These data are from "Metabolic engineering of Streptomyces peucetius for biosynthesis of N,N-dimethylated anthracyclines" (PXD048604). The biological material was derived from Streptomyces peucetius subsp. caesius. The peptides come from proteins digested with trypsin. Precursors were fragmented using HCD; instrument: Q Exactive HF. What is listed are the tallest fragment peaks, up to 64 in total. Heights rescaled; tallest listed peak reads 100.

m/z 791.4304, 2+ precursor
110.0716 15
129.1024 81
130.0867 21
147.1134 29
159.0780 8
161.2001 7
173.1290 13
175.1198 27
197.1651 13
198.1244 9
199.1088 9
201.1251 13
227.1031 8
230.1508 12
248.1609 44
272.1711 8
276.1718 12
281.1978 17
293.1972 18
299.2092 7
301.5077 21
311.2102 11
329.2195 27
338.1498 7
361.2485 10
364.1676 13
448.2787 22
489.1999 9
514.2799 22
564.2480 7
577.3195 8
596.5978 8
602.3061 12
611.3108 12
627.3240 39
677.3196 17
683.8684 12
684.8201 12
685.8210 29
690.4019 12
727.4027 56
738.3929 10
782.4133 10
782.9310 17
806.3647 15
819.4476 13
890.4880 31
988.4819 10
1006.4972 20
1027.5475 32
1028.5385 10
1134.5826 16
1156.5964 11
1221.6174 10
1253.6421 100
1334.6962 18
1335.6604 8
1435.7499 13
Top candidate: KSLPEHAEIESLTK
Confidence: confident
PTMs: none
Chemical formula: C69H116N18O24
Precursor error: +3.3 ppm
Bond coverage: 12 of 13
Protein's organism: Streptomyces peucetius
Neutral mass: 1580.846 Da
Peaks accounted for:
110.07 immonium H
129.10 y1-H2O
130.09 y1-NH3
147.11 y1
173.13 int SL-CO
198.12 b2-H2O
199.11 b2-NH3
201.13 int SL
227.10 int PE
230.15 y2-H2O
248.16 y2
311.21 b3-H2O
329.22 b3
338.15 int EHA
361.25 y3
448.28 y4
514.28 y9 2+
577.32 y5
602.31 b11-H2O 2+
611.31 b11 2+
627.32 y11 2+
683.87 y12 2+
690.40 y6
819.45 y7
890.49 y8
1027.55 y9
1134.58 b10
1156.60 y10
1221.62 b11
1253.64 y11
1334.70 b12
1435.75 b13